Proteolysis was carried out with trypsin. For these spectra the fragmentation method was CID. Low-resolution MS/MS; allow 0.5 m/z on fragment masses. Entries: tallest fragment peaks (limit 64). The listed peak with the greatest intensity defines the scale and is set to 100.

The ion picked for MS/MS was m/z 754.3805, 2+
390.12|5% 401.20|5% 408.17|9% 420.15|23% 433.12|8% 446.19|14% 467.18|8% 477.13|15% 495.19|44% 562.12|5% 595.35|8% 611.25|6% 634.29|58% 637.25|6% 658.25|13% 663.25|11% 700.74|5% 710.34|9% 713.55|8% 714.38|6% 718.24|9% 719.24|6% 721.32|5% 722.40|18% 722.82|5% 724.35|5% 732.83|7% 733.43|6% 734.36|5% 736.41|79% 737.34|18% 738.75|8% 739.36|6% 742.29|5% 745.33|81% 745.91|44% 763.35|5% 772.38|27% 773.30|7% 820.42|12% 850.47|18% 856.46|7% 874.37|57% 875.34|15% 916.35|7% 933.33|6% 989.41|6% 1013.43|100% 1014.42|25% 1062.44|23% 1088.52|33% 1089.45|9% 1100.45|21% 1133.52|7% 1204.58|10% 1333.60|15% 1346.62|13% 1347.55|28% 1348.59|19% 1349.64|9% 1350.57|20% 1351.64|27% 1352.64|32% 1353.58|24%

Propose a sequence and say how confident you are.
(+304.21)-DVDEGLEAAER
ID confidence: 0.99

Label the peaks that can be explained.
446.19 (y4), 874.37 (y8), 989.41 (y9), 495.19 (y9²⁺), 1088.52 (y10), 420.15 (b1), 634.29 (b3), 763.35 (b4), 820.42 (b5), 933.33 (b6), 1062.44 (b7), 1133.52 (b8), 1204.58 (b9), 1333.60 (b10), 856.46 (y8-H2O), 875.34 (y8+i), 1089.45 (y10+i)

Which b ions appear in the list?
b1, b3, b4, b5, b6, b7, b8, b9 and b10.

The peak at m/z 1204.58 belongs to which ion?
The peak at m/z 1204.58 comes from b9, that is, the first 9 residues (DVDEGLEAA), charge 1+.

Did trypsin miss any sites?
No, none.